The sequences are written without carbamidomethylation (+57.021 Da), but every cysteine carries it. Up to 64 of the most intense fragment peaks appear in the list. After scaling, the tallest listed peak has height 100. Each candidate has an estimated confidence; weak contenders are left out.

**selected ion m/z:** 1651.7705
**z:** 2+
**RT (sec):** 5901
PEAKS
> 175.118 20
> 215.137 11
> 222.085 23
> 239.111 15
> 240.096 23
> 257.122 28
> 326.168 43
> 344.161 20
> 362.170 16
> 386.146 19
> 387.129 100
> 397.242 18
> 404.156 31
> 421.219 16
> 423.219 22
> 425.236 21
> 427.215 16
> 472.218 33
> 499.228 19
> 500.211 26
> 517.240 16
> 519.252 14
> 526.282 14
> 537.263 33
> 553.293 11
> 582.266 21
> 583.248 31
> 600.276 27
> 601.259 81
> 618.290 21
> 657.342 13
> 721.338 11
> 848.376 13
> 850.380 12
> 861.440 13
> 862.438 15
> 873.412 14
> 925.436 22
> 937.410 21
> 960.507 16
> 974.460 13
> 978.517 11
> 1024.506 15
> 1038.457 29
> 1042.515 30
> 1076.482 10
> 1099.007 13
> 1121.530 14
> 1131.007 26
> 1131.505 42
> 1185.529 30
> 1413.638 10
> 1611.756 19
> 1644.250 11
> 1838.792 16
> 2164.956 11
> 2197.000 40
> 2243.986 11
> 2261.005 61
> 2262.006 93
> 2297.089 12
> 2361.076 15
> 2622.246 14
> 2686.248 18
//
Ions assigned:
m/z 387.129: b3-NH3
m/z 2262.006: y18 iso1
m/z 601.259: b5-NH3
m/z 2261.005: y18
m/z 326.168: internal PLD
m/z 1131.505: y18^2+ iso1
m/z 2197.000: y18-CH4SO
m/z 404.156: b3
m/z 1185.529: y9
m/z 1042.515: b9
m/z 1038.457: y8
m/z 257.122: b2
m/z 600.276: b5-H2O
m/z 1131.007: y18^2+
m/z 500.211: b4-NH3
m/z 240.096: b2-NH3
m/z 423.219: internal PPLD
m/z 925.436: b8-H2O
m/z 618.290: b5
m/z 425.236: internal PLDV
m/z 937.410: y7
m/z 344.161: internal M(+15.99)IT-H2O
m/z 175.118: y1
m/z 499.228: b4-H2O
m/z 386.146: b3-H2O
m/z 362.170: internal M(+15.99)IT
m/z 1838.792: y14
m/z 421.219: y3
m/z 517.240: b4
m/z 427.215: internal TPLD
m/z 239.111: b2-H2O
m/z 1024.506: b9-H2O
m/z 1121.530: y9-CH4SO
m/z 873.412: y7-CH4SO
m/z 974.460: y8-CH4SO
m/z 1099.007: y18-CH4SO^2+
m/z 657.342: y5-CH4SO
m/z 850.380: y6
m/z 721.338: y5
m/z 978.517: b9-CH4SO
m/z 2243.986: y18-NH3
m/z 215.137: internal IT
m/z 1413.638: y11
Match: QQM(+15.99)ITPLDVPPLDYFDEVFTSENWM(+15.99)VR
Confidence: very high, 99%
Monoisotopic mass: 3301.5312 Da
Explained intensity: 76%
Protein: Dolichyl-diphosphooligosaccharide--protein glycosyltransferase subunit STT3 (STT3, P39007)
Residues: 652-678

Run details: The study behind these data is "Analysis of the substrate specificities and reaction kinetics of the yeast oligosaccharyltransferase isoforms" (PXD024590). The sample is from Saccharomyces cerevisiae. The sample: strain: BY4742 derivative; material: purified oligosaccharyltransferase complex; genotype: OST3 complex only (ost6 deletion, OST3 overexpression, OST4-1D4 tag); extract: tryptic peptides, EndoH deglycosylated. The digesting enzyme was trypsin. Fragment spectra were generated by HCD and measured on Q Exactive.